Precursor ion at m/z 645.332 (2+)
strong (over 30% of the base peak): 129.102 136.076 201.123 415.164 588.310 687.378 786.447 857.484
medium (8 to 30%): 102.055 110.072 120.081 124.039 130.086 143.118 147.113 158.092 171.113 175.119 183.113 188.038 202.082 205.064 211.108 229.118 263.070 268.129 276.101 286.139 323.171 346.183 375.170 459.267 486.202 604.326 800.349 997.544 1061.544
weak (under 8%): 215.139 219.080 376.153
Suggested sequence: EVGM(ox)AVVELGGGR (0.99)
PTMs: oxidation on M4
Calculated monoisotopic mass: 1288.6445 Da
Share of listed intensity explained: 70%
Backbone bonds with an ion: 9 of 12
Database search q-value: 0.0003
Protein match: thymidine phosphorylase (pdp, B5Y8P2)
Protein positions: 347-359
Order not fixed by the main ion series: E1-V2
Explained peaks:
  687.38 y7
  201.12 a2
  857.48 y9
  786.45 y8
  415.16 b4-H2O
  588.31 y6
  346.18 y4
  459.27 y5
  486.20 b5-H2O
  205.06 GM(ox) internal
  276.10 GM(ox)A internal
  997.54 y11-CH4SO
  229.12 b2
  211.11 b2-H2O
  175.12 y1
  286.14 b3
  102.06 a1
  1061.54 y11
  143.12 AV-CO internal
  375.17 VGM(ox)A internal
  268.13 b3-H2O
  158.09 y1-NH3
  171.11 AV internal
  219.08 M(ox)A internal

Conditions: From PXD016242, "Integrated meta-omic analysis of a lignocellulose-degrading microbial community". Recorded for this sample: organism: SEM1b microbial consortium (Ruminiclostridium thermocellum, Coprothermobacter proteolyticus, Methanothermobacter thermautotrophicus and others); material: cells from culture; medium: spruce cellulose medium; time: 23 h. The protease used was trypsin. How were the spectra acquired? On Q Exactive, using HCD.